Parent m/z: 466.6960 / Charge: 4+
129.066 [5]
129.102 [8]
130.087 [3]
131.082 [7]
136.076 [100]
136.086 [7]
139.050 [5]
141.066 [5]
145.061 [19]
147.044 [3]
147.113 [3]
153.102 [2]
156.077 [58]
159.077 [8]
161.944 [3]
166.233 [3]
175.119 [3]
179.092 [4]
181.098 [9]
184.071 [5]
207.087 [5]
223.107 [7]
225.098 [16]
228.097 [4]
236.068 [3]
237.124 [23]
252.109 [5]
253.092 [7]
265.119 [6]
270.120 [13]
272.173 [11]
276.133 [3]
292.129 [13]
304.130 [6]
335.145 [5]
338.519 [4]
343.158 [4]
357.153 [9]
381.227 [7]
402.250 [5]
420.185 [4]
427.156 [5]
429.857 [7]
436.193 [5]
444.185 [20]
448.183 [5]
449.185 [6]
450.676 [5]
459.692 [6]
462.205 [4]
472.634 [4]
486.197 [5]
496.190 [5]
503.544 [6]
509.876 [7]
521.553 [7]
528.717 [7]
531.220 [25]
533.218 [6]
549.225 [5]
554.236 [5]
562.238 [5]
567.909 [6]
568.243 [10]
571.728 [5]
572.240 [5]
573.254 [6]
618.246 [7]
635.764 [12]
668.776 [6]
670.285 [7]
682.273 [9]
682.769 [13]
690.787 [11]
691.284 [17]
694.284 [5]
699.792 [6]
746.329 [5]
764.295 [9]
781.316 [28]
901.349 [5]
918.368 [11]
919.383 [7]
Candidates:
1. GSGTYQQSHHSYSSSNH (99%)
Theoretical neutral mass: 1862.7568 Da; Precursor error: -1.0 ppm; Intensity explained: 63%; Bond coverage: 12 of 16; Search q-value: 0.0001
Fragment matches:
  131.08 int. GT-CO
  136.08 immonium Y
  141.07 int. GT-H2O
  145.06 b2
  156.08 y1
  159.08 int. GT
  184.07 b3-H2O
  207.09 int. SH-H2O
  225.10 int. SH
  237.12 int. TY-CO
  252.11 y2-H2O
  253.09 y2-NH3
  265.12 int. TY
  270.12 y2
  292.13 int. YQ
  357.15 y3
  420.19 int. YQQ
  427.16 y4-NH3
  444.19 y4
  448.18 b5-H2O
  450.68 y8-H2O++
  459.69 y8++
  531.22 y5
  571.73 y10++
  635.76 y11++
  690.79 y12-H2O++
  691.28 y12-NH3++
  694.28 y6
  699.79 y12++
  764.30 y7-NH3
  781.32 y7
  901.35 y8-NH3
  918.37 y8

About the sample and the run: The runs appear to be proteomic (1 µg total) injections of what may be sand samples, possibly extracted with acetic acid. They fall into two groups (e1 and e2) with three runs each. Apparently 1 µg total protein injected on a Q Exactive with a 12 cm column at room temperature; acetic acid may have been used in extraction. Digestion protease: trypsin. Spectra were acquired by HCD fragmentation.